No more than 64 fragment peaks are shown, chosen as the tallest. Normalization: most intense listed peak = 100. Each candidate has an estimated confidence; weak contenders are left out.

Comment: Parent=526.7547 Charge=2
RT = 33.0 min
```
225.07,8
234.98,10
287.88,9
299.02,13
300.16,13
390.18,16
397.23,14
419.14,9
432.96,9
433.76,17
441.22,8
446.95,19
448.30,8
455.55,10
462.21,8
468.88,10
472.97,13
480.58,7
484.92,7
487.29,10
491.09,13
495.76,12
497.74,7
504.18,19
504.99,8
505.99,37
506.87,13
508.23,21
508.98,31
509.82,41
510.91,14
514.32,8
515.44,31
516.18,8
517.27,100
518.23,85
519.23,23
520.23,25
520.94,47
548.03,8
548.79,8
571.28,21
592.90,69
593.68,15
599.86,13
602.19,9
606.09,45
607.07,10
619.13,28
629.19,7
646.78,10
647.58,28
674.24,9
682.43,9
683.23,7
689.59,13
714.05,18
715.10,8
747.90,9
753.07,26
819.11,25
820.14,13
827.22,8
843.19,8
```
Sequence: ADLFSESQR, probability 99%
Elemental formula: C44H69N13O17
Intensity explained: 23%
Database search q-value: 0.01
Annotated peaks: 517.27 (parent-H2O(2+)) | 606.09 (y5) | 753.07 (y6) | 446.95 (b4) | 433.76 (y7(2+)) | 390.18 (y3) | 300.16 (b3) | 491.09 (y8(2+)) | 607.07 (y5+i) | 516.18 (b5-H2O)

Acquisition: Protease: trypsin. MS/MS fragmentation: CID. The fragment scans are low resolution (about ±0.5 m/z).